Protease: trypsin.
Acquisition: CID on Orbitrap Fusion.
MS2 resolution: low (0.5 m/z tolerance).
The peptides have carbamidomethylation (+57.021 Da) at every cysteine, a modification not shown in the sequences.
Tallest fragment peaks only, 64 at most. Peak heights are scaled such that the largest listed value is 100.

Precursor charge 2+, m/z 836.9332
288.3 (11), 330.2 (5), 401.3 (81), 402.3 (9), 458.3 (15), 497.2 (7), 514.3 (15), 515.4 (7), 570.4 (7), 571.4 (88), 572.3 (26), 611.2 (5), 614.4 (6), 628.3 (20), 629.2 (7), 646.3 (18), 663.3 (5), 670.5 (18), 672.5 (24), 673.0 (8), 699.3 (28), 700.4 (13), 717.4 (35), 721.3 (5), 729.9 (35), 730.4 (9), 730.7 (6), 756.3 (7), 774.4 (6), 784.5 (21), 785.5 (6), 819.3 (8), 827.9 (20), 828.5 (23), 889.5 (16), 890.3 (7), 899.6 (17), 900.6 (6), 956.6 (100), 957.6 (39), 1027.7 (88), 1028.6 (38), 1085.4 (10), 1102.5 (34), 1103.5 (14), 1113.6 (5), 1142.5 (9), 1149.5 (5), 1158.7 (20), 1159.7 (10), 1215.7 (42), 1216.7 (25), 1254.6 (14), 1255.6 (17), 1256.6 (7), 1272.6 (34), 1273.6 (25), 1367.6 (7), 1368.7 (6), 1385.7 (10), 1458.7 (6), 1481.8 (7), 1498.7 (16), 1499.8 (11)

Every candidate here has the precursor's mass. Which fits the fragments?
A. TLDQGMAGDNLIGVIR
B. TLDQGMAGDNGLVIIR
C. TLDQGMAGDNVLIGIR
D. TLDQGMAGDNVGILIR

D
Number of matched b and y ions: 21 for A, 23 for B, 23 for C and 25 for D.

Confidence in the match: 99%
Identified fragments:
- 288.3: y2
- 330.2: b3
- 401.3: y3
- 402.3: y3 isotope
- 458.3: b4
- 497.2: b5-H2O
- 514.3: y4 or y10++
- 571.4: y5
- 572.3: y5 isotope
- 628.3: b6-H2O
- 646.3: b6
- 670.5: y6
- 672.5: y13++
- 699.3: b7-H2O
- 717.4: b7
- 729.9: y14++
- 756.3: b8-H2O
- 774.4: b8
- 784.5: y7
- 785.5: y7 isotope
- 827.9: parent-H2O++
- 889.5: b9
- 890.3: b9 isotope
- 899.6: y8
- 900.6: y8 isotope
- 956.6: y9
- 957.6: y9 isotope
- 1027.7: y10
- 1028.6: y10 isotope
- 1085.4: b11-NH3
- 1102.5: b11
- 1103.5: b11 isotope
- 1142.5: b12-NH3
- 1158.7: y11
- 1159.7: y11 isotope
- 1215.7: y12
- 1216.7: y12 isotope
- 1254.6: b13-H2O
- 1255.6: b13-NH3
- 1256.6: b13-NH3 isotope
- 1272.6: b13
- 1273.6: b13 isotope
- 1367.6: b14-H2O
- 1385.7: b14
- 1458.7: y14
- 1481.8: b15-NH3
- 1498.7: b15
- 1499.8: b15 isotope